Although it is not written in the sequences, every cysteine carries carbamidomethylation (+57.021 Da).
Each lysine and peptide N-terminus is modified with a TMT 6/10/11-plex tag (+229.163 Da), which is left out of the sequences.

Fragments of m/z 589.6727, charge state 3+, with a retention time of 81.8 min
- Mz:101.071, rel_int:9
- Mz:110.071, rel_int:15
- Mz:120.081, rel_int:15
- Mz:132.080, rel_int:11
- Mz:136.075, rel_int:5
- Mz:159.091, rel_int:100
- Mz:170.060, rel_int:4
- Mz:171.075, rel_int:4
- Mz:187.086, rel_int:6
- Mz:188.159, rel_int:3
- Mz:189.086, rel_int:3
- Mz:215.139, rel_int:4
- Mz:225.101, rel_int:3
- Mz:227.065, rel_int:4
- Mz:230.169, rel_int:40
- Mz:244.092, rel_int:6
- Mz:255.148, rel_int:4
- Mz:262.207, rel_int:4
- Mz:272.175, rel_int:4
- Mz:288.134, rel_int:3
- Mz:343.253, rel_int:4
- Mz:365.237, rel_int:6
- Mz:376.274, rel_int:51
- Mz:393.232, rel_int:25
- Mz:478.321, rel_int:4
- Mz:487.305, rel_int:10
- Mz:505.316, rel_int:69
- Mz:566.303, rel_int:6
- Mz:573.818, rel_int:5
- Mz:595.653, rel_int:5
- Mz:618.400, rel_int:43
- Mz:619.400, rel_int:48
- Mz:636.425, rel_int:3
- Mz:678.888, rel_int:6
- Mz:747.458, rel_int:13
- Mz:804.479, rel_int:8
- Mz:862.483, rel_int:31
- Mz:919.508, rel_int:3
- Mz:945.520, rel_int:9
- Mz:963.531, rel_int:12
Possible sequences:
- YLLQDTWLEK: 99%
Mods: only the fixed ones
Matched intensity: 82%
Cleavages seen: 8 of 9
Taxon: Mus musculus
Precursor neutral mass: 1765.996 Da
Residues whose order the peaks leave open: none
Identified fragments:
immonium Q	101.071
immonium Y	136.075
immonium W	159.091
whole tag	230.169
int. QD	244.092
int. TW	288.134
a1	365.237
y1	376.274
b1	393.232
a2	478.321
y2-H2O	487.305
y2	505.316
y3	618.400
b3	619.400
y9-H2O++	678.888
b4	747.458
y4	804.479
b5	862.483
b6-H2O	945.520
b6	963.531

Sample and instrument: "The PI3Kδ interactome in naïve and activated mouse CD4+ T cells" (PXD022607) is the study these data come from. The sample was taken from Mus musculus. Experimental condition: material: CD4+ T cell blasts; extract: streptavidin affinity purification; mixed: p110δ-AviTag vs control pull-down, unstimulated vs TCR-stimulated. Digestion of the proteins employed trypsin. Fragmentation was carried out by HCD, with Q Exactive Plus as the instrument.